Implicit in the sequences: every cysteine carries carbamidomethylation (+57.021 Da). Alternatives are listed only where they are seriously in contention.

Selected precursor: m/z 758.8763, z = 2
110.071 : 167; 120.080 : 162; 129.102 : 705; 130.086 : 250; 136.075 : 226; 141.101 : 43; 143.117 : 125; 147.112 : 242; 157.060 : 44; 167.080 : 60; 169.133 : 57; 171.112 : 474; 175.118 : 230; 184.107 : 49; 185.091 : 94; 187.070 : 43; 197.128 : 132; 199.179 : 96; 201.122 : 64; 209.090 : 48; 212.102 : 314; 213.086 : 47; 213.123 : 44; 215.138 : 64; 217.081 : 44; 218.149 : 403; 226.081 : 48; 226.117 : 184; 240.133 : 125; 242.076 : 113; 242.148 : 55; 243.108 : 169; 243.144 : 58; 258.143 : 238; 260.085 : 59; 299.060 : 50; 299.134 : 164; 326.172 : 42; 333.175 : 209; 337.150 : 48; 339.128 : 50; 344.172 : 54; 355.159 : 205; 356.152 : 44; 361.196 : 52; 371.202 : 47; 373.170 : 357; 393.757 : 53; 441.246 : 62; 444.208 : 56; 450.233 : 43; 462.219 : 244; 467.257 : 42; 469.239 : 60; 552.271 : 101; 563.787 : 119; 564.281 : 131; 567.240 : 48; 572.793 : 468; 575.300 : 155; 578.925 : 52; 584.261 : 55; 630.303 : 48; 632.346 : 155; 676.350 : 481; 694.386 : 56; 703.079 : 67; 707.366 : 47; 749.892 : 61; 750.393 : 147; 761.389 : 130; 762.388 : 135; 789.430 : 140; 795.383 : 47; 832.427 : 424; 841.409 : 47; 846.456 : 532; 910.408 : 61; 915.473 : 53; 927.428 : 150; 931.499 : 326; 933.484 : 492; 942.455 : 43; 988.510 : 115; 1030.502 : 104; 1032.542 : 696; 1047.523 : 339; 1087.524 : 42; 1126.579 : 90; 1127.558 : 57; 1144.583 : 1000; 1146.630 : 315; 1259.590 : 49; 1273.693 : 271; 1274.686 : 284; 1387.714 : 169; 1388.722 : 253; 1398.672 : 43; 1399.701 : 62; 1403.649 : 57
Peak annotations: y_1 at 147.112, y_2 at 218.149, y_3 at 333.175, y_4 at 462.219, y_5 at 575.300, y_6 at 676.350, y_7 at 789.430, y_8 at 846.456, y_9 at 933.484, y_10 at 1047.523, y_11 at 1144.583, y_11²⁺ at 572.793, y_12 at 1259.590, y_12²⁺ at 630.303, y_14 at 1403.649, b_2 at 171.112, b_3 at 258.143, b_4 at 373.170, b_6 at 584.261, b_9 at 841.409, b_10 at 942.455, y_1-H2O at 129.102, y_1-NH3 at 130.086, y_2-NH3 at 201.122, y_4-H2O at 444.208, y_9-H2O at 915.473, y_10-NH3 at 1030.502, y_11-H2O at 1126.579, y_11-NH3 at 1127.558, y_11-H2O²⁺ at 563.787, y_11-NH3²⁺ at 564.281, b_3-H2O at 240.133, b_4-H2O at 355.159, b_6-NH3 at 567.240, a_2 at 143.117, int. PN-CO at 184.107, int. DP-CO at 185.091, int. DA at 187.070, int. LT-H2O at 197.128, int. PN at 212.102, int. DP at 213.086, int. LT at 215.138, int. GSD-H2O at 242.076, int. GSD at 260.085, int. PNS at 299.134, int. PNSG at 356.152, int. PNSGL at 469.239
Sequence: LGSDPNSGLTIEDAK
Conf.: firm, 99%
Precursor error: -2.4 ppm; Share of listed intensity explained: 59%; Bonds covered: 14 of 14; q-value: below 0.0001

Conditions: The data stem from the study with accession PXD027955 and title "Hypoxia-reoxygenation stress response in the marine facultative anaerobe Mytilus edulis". organism=Mytilus edulis. Recorded for this sample: material: digestive gland mitochondria; extract: phosphoprotein enrichment; treatment: normoxic control. Digest: trypsin. Instrument used: Q Exactive.